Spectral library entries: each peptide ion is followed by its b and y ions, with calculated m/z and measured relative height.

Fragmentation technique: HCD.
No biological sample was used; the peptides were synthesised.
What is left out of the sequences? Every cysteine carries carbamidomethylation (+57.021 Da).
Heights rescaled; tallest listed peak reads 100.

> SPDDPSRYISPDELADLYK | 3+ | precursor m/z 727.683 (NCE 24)
    147.11	9.00 y1
    185.09	15.00 b2
    300.12	16.00 b3
    310.18	4.00 y2
    378.17	3.00 b7(2+)
    415.15	46.00 b4
    423.26	4.00 y3
    459.70	18.99 b8(2+)
    516.24	45.00 b9(2+)
    532.27	100.00 y9(2+)
    538.29	2.00 y4
    559.76	64.01 b10(2+)
    575.78	46.00 y10(2+)
    609.32	9.00 y5
    665.80	4.00 b12(2+)
    730.32	10.00 b13(2+)
    786.86	4.00 b14(2+)
    835.43	3.00 y14(2+)
    851.45	11.00 y7
    879.89	4.00 b16(2+)
    883.95	93.02 y15(2+)
    918.40	14.00 b8
    941.47	22.00 y16(2+)
    966.48	12.00 y8
    998.98	47.00 y17(2+)
    1031.48	29.00 b9
    1063.53	58.98 y9
    1118.51	39.99 b10
    1150.56	50.00 y10

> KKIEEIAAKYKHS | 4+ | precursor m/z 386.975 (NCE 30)
    106.05	11.00 y1
    129.10	100.00 b2(2+)
    243.11	32.01 y2
    257.20	4.00 b2
    267.64	5.00 y4(2+)
    314.69	2.00 b5(2+)
    331.68	6.00 y5(2+)
    367.20	9.00 y6(2+)
    370.28	2.00 b3
    371.20	7.00 y3
    402.72	17.00 y7(2+)
    406.75	3.00 b7(2+)
    430.23	2.00 y11(3+)
    434.93	1.00 b11(3+)
    442.27	2.00 b8(2+)
    459.26	6.00 y8(2+)
    472.93	6.00 y12(3+)
    480.62	1.00 b12(3+)
    499.32	2.00 b4
    523.79	2.00 y9(2+)
    534.27	16.00 y4
    588.31	11.00 y10(2+)
    628.37	8.00 b5
    651.89	2.00 b11(2+)
    662.36	7.00 y5
    733.40	6.00 y6
    804.44	4.00 y7
    812.49	2.00 b7
    883.52	1.00 b8

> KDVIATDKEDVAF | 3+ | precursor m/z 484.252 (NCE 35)
    166.09	100.00 y1
    237.12	12.00 y2
    244.13	14.00 b2
    343.20	11.00 b3
    456.28	10.00 b4
    500.77	2.00 b9(2+)
    527.32	6.00 b5
    558.28	14.00 b10(2+)
    607.82	2.00 b11(2+)
    628.37	2.00 b6
    743.39	4.00 b7

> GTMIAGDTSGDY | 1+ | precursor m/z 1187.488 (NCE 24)
    290.12	7.00 b3
    403.20	18.99 b4
    441.16	8.00 y4
    474.24	21.00 b5
    531.26	8.00 b6
    542.21	16.00 y5
    646.29	35.01 b7
    657.24	8.00 y6
    714.26	68.02 y7
    747.33	56.01 b8
    785.29	100.00 y8
    834.37	40.99 b9
    891.39	18.01 b10
    898.38	36.01 y9
    1006.41	77.00 b11
    1029.42	15.00 y10

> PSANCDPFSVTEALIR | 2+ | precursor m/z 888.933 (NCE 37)
    175.12	26.00 y1
    185.09	15.00 b2
    256.13	7.00 b3
    288.20	6.00 y2
    370.17	11.00 b4
    472.32	17.00 y4
    601.37	5.00 y5
    645.23	13.00 b6
    702.41	12.00 y6
    801.48	8.00 y7
    888.51	26.00 y8
    1035.58	10.00 y9
    1132.64	100.00 y10
    1247.66	10.00 y11
    1407.69	10.00 y12

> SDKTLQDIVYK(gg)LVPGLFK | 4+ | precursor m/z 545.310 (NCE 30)
    147.11	3.00 y1
    203.07	2.00 b2
    281.17	37.01 y5(2+)
    294.18	9.00 y2
    337.18	2.00 b6(2+)
    394.69	8.00 b7(2+)
    432.21	2.00 b4
    451.23	3.00 b8(2+)
    464.29	9.00 y4
    500.77	2.00 b9(2+)
    508.32	4.00 y8(2+)
    545.29	25.00 b5
    561.34	100.00 y5
    589.85	9.00 y9(2+)
    639.38	5.00 y10(2+)
    660.41	10.00 y6
    673.35	4.00 b6
    703.37	3.00 b11(2+)
    759.91	5.00 b12(2+)
    773.49	6.00 y7
    788.38	29.00 b7
    901.46	13.00 b8
    1000.53	12.00 b9
    1015.63	3.00 y8
    1163.59	7.00 b10

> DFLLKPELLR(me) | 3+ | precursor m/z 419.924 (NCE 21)
    263.10	20.00 b2
    302.22	1.00 y2
    321.20	5.00 y5(2+)
    376.19	3.00 b3
    385.25	18.99 y6(2+)
    415.30	1.00 y3
    441.79	27.00 y7(2+)
    498.33	100.00 y8(2+)
    544.35	1.00 y4
    571.87	2.00 y9(2+)
    641.40	37.99 y5
    769.49	4.00 y6

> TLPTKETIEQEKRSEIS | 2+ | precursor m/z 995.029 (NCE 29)
    215.14	2.60 b2
    591.31	3.90 y5
    670.38	6.49 b6
    719.40	5.19 y6
    771.42	1.30 b7
    777.93	2.60 b13(2+)
    788.91	6.49 y13(2+)
    821.44	3.90 b14(2+)
    839.44	2.60 y14(2+)
    848.45	2.60 y7
    884.51	1.30 b8
    885.97	10.39 b15(2+)
    887.96	100.00 y15(2+)
    942.51	16.88 b16(2+)
    944.50	2.60 y16(2+)
    976.51	5.19 y8
    1105.55	7.79 y9
    1218.63	3.90 y10
    1319.68	7.79 y11
    1448.72	6.49 y12
    1576.82	1.30 y13
    1774.92	2.60 y15

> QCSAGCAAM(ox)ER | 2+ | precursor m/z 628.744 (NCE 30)
    175.12	7.00 y1
    289.10	34.01 b2
    304.16	13.00 y2
    376.13	7.00 b3
    377.15	6.00 y6(2+)
    451.20	14.00 y3
    504.19	6.00 b5
    522.23	39.99 y4
    564.72	4.00 y10(2+)
    593.27	50.98 y5
    753.30	31.01 y6
    810.32	100.00 y7
    881.36	42.99 y8
    968.39	66.99 y9

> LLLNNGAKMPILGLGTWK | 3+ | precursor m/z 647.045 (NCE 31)
    147.11	6.00 y1
    227.18	72.02 b2
    333.19	11.00 y2
    340.26	9.00 b3
    387.73	3.00 y7(2+)
    434.24	9.00 y3
    454.30	4.00 b4
    491.26	21.00 y4
    492.80	30.00 y9(2+)
    526.80	3.00 b10(2+)
    558.32	3.00 y10(2+)
    583.34	2.00 b11(2+)
    604.35	10.00 y5
    661.37	71.00 y6
    743.42	12.00 y14(2+)
    774.45	83.01 y7
    800.44	14.00 y15(2+)
    824.50	9.00 b8
    856.98	21.00 y16(2+)
    887.53	11.00 y8
    913.52	6.00 y17(2+)
    955.54	16.00 b9
    984.59	100.00 y9
    1052.59	4.00 b10
    1115.63	24.00 y10
    1165.68	3.00 b11

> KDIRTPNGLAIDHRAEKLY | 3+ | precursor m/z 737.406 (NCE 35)
    182.08	85.76 y1
    244.13	22.85 b2
    295.17	37.16 y2
    357.21	11.43 b3
    441.74	25.72 b8(2+)
    458.75	57.15 y7(2+)
    498.29	34.30 b9(2+)
    533.80	42.88 b10(2+)
    590.35	45.71 b11(2+)
    623.34	22.85 y5
    647.86	14.29 b12(2+)
    779.44	17.15 y6
    882.48	54.29 b8
    894.48	31.44 b16(2+)
    916.50	100.00 y7
    958.53	65.73 b17(2+)
    995.56	14.29 b9
    1031.53	54.29 y8
    1066.60	40.02 b10
    1144.61	20.01 y9
    1215.65	34.30 y10
    1294.71	57.15 b12

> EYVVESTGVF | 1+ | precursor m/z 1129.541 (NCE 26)
    265.15	8.00 y2
    293.11	27.00 b2
    392.18	60.01 b3
    423.22	10.00 y4
    491.25	49.00 b4
    510.26	12.00 y5
    620.29	50.98 b5
    639.30	23.00 y6
    707.32	21.00 b6
    738.37	20.00 y7
    808.37	8.00 b7
    865.39	87.01 b8
    964.46	100.00 b9

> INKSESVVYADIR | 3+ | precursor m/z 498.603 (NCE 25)
    175.12	2.00 y1
    228.13	2.00 b2
    288.20	40.99 y2
    319.17	24.00 y5(2+)
    330.17	2.00 b6(2+)
    356.23	2.00 b3
    368.70	11.00 y6(2+)
    379.71	8.00 b7(2+)
    403.23	16.00 y3
    429.24	6.00 b8(2+)
    474.27	45.00 y4
    572.30	2.00 b5
    633.84	3.00 y11(2+)
    637.33	100.00 y5
    659.34	10.00 b6
    660.35	3.00 b12(2+)
    690.86	8.00 y12(2+)
    736.40	27.00 y6
    758.40	41.99 b7
    857.47	13.00 b8